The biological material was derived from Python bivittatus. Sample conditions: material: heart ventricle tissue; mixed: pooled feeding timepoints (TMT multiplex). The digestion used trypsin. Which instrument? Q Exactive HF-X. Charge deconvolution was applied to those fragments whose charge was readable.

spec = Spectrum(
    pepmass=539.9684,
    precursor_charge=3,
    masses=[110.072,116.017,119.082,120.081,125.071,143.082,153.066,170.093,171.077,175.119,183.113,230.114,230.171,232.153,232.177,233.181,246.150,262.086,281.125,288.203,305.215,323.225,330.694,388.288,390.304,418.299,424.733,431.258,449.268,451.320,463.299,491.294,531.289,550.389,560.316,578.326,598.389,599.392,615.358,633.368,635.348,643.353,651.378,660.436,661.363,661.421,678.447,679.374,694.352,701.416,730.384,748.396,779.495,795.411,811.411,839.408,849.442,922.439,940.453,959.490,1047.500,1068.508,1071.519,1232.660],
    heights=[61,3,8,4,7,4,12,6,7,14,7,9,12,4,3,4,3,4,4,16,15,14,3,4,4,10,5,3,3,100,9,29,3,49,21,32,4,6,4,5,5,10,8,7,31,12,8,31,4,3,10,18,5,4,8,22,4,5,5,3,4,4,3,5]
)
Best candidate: [TMTpro]-WSTC[Carbamidomethyl]TQVK[TMTpro] (near certain)
PTMs: a TMTpro tag on the N-terminus, carbamidomethylation on C4 and a TMTpro tag on K8
Precursor error: -0.5 ppm
From protein: Titin (TTN, A0A9F5I8Y1)
Precursor neutral mass: 1616.883 Da
Assignments:
  230.11 int(TQ)
  262.09 int(TC[Carbamidomethyl])
  305.22 intact tag
  451.32 y1
  463.30 a1
  491.29 b1
  550.39 y2
  560.32 b2-H2O
  578.33 b2
  651.38 a3
  660.44 y3-H2O
  661.36 b3-H2O
  661.42 y3-NH3
  678.45 y3
  679.37 b3
  779.50 y4
  811.41 a4
  839.41 b4
  922.44 b5-H2O
  940.45 b5
  1068.51 b6